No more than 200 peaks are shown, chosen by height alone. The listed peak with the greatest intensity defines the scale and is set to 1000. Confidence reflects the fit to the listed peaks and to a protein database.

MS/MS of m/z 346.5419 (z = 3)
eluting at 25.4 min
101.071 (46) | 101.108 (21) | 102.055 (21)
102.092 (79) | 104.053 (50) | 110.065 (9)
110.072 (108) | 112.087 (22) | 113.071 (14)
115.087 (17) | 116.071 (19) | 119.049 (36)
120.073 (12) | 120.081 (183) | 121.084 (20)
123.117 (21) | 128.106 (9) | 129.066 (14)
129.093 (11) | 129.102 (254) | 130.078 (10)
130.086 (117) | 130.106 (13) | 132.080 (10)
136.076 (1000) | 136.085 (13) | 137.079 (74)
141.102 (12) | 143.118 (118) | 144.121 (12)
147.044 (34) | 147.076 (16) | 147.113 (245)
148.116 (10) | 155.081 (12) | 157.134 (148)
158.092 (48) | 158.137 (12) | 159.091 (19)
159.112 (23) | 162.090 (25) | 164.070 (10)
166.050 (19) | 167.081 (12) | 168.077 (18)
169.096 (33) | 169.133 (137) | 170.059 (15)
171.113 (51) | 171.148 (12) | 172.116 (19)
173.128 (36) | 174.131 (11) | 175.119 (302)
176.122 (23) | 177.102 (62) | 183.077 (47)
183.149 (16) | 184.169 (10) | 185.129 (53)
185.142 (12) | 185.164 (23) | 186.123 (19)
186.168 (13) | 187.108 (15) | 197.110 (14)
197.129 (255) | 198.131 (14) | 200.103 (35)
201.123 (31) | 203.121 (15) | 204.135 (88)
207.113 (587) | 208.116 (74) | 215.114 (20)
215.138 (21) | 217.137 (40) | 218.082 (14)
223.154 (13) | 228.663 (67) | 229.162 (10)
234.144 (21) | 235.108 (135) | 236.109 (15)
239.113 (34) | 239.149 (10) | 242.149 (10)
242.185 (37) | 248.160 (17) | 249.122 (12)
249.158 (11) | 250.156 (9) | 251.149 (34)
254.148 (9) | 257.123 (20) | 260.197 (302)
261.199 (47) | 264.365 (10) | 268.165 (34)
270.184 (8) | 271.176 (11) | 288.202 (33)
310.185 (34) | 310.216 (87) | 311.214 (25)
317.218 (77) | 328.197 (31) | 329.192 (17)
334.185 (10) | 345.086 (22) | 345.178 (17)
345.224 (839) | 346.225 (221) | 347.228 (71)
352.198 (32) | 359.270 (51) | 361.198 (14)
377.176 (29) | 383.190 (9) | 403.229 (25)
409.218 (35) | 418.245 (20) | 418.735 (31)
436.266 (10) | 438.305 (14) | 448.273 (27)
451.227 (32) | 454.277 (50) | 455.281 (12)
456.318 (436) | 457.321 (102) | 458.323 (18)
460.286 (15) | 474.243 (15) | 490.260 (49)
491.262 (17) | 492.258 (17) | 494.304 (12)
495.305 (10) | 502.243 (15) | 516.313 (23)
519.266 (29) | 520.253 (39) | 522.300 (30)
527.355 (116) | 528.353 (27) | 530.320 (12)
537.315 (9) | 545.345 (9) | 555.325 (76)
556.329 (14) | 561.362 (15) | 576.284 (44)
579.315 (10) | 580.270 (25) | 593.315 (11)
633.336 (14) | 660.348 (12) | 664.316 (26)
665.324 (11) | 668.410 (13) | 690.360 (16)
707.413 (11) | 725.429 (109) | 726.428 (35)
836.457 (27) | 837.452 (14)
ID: IAQGLTHLGK, 0.99
Calculated monoisotopic mass: 1036.6029 Da
Explained intensity: 18%
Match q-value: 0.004
Stretches of unproven order: I1-A2
Interpreted peaks: 129.102 [y1-H2O+]; 147.113 [y1+]; 157.134 [a2+]; 130.086 [y1-NH3+]; 725.429 [y7+]; 110.072 [imm H]; 204.135 [y2+]; 317.218 [y3+]; 555.325 [y5+]; 185.129 [b2+]; 454.277 [y4+]; 101.071 [imm Q]; 726.428 [y7+ iso1]; 352.198 [b4-H2O+]; 418.735 [y8-NH3++]; 836.457 [y8-NH3+]; 159.112 [y3++]; 101.108 [imm K]; 418.245 [y8-H2O++]; 186.123 [y2-H2O+]; 187.108 [y2-NH3+]; 556.329 [y5+ iso1]; 130.106 [y1-H2O+ iso1]; 668.410 [y6+]; 455.281 [y4+ iso1]; 158.137 [a2+ iso1]; 707.413 [y7-H2O+]; 148.116 [y1+ iso1]; 436.266 [y4-H2O+]; 537.315 [y5-H2O+]

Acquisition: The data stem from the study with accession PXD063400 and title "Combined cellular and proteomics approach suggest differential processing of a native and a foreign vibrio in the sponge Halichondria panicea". Sample conditions: organism: Halichondria panicea; material: dissociated sponge cells. Peptides were produced with trypsin as the protease. Recorded with HCD fragmentation (instrument: Q Exactive Plus).